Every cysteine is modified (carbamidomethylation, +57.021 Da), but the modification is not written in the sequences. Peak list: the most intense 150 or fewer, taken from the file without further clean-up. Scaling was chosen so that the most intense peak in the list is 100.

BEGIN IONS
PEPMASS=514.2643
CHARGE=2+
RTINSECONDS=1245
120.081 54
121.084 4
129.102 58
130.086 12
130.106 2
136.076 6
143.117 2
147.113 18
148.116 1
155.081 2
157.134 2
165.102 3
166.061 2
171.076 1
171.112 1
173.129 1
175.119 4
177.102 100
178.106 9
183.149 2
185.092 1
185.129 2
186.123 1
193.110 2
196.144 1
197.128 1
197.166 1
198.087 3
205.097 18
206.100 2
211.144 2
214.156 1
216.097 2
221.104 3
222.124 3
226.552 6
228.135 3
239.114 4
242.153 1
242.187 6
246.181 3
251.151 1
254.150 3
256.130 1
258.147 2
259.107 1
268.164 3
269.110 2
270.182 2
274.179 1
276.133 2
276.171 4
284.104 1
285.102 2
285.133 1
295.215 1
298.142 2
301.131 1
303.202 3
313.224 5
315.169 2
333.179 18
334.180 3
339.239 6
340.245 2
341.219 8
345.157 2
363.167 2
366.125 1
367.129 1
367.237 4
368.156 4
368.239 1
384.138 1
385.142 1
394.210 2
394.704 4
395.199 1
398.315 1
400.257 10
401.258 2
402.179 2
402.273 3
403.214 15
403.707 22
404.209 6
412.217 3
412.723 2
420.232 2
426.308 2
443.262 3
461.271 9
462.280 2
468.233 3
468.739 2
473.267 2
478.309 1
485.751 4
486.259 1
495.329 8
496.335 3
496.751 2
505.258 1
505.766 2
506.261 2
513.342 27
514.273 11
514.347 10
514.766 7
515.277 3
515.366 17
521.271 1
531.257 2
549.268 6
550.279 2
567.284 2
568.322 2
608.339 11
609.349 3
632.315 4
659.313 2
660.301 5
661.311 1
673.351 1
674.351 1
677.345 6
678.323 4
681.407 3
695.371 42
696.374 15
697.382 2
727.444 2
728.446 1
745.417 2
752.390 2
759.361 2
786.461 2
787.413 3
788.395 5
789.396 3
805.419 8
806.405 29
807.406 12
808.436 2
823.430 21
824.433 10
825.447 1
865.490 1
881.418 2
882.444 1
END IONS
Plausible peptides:
#1 GFQSFKGEK [very strong]
Modifications: none | Calculated mass: 1026.5134 Da | Error: +0.6 ppm | Backbone bonds with an ion: 7 of 8 | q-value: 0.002 | Species: Fervidobacterium pennivorans | Measured neutral mass: 1026.514 Da
Labelled peaks: 177.10 [a2] | 129.10 [y1-H2O] | 120.08 [immonium F] | 695.37 [y6] | 806.41 [y7-NH3] | 403.71 [y7-NH3 2+] | 823.43 [y7] | 333.18 [y3] | 147.11 [y1] | 205.10 [b2] | 696.37 [y6 13C] | 403.21 [y7-H2O 2+] | 130.09 [y1-NH3] | 807.41 [y7-NH3 13C] | 608.34 [y5] | 824.43 [y7 13C] | 461.27 [y4] | 178.11 [a2 13C] | 805.42 [y7-H2O] | 404.21 [y7-NH3 2+ 13C] | 677.35 [b6-H2O] | 276.17 [internal-FK] | 485.75 [y8 2+] | 121.08 [immonium F 13C] | 678.32 [b6-NH3] | 412.22 [y7 2+] | 443.26 [y4-H2O] | 198.09 [internal-QS-H2O] | 334.18 [y3 13C] | 881.42 [b8] | 315.17 [y3-H2O] | 276.13 [internal-FQ] | 216.10 [internal-QS] | 130.11 [y1-H2O 13C] | 258.15 [y2-H2O] | 402.18 [b4-H2O] | 697.38 [y6 13C2] | 345.16 [internal-FQS-H2O] | 206.10 [b2 13C] | 363.17 [internal-FQS] | 186.12 [internal-KG] | 505.26 [precursor-H2O 2+] | 148.12 [y1 13C]

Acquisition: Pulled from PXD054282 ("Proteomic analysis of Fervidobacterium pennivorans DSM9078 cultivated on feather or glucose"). Sample origin: Fervidobacterium pennivorans DSM 9078. Experimental condition: strain: DSM 9078; genome: CP003260. Cleavage enzyme: trypsin. MS/MS acquired on Orbitrap Exploris 480.